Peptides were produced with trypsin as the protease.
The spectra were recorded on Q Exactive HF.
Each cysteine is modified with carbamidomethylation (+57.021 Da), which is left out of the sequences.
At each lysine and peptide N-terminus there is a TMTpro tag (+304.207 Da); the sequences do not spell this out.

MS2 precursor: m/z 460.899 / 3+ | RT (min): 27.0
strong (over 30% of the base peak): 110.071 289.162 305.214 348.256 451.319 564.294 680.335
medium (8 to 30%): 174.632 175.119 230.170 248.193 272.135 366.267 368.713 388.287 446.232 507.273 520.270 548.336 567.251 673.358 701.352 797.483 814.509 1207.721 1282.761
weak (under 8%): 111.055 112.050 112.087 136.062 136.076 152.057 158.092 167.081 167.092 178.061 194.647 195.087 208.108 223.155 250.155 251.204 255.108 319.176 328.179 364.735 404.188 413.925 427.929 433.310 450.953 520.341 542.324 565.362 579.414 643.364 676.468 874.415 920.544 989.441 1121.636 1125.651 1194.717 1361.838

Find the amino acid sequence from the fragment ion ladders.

The precursor has m/z 460.899 and charge 3+, which gives a neutral mass of 1379.675 Da.

Starting from water plus a proton (19.018), the y series reads from the C-terminus:
y1 175.119: +156.101 = R
y2 289.162: +114.043 = N
y3 404.188: +115.026 = D
y4 567.251: +163.063 = Y
y5 680.335: +113.084 = L/I
y7 874.415: +194.080 = a gap (could be G + H, in either order)
y8 989.441: +115.026 = perhaps D
Interval from the last y ion to the full peptide (MH+): 391.24 = S with the terminal +304.21

b series, N-terminal residue first, counted from a proton (1.007):
b2 507.273: +506.266 = a gap (could be A + M, or D + S, after taking off the terminal +304.21, in either order)
b3 564.294: +57.021 = G
b4 701.352: +137.058 = H

What the steps support is S{115.026}GHLYDNR; they leave the rest open. L = Leu or Ile.

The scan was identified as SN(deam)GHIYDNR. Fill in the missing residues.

115.026: N(deam), 115.027 by calculation
Total: 1379.675 Da calculated, 1379.675 Da from the precursor.

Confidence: 99%
Identified fragments: 110.071 immonium H; 112.087 immonium R-NH3; 136.076 immonium Y; 158.092 y1-NH3; 167.092 int(GH-CO); 175.119 y1; 195.087 int(GH); 272.135 y2-NH3; 289.162 y2; 305.214 tag ion; 404.188 y3; 507.273 b2; 564.294 b3; 567.251 y4; 673.358 a4; 680.335 y5; 701.352 b4; 874.415 y7; 989.441 y8